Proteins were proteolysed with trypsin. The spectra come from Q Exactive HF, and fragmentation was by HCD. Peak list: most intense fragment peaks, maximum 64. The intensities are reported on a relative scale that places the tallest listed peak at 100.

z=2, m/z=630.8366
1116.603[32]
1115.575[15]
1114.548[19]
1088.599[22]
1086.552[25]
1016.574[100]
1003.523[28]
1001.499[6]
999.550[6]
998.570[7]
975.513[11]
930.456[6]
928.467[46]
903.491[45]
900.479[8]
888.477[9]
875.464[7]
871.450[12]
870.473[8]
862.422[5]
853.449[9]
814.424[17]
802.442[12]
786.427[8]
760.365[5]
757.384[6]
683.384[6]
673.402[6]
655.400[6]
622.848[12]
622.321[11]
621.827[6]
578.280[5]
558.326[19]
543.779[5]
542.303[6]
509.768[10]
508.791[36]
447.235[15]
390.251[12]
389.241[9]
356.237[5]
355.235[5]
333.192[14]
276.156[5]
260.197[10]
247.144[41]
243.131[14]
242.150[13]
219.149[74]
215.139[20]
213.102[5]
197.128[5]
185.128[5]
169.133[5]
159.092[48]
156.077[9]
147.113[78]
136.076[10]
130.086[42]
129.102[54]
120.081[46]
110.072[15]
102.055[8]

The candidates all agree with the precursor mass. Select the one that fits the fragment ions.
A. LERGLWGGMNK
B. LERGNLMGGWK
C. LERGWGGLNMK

It's B: LERGNLMGGWK. Match counts for b and y ions: 5 for A, 12 for B and 5 for C.

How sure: 90%
Fragment annotation: 147.11 is y(1) | 129.10 is y(1)-18 | 159.09 is immonium W | 928.47 is b(9) | 130.09 is y(1)-17 | 1086.55 is a(10) | 215.14 is a(2) | 1114.55 is b(10) | 814.42 is b(7) | 447.24 is y(4) | 243.13 is b(2) | 333.19 is y(2) | 871.45 is b(8) | 622.32 is p-17(2+) | 509.77 is y(9)(2+) | 102.06 is immonium E | 786.43 is a(7) | 1001.50 is y(9)-17 | 683.38 is b(6) | 621.83 is p-18(2+) | 862.42 is y(8) | 578.28 is y(5)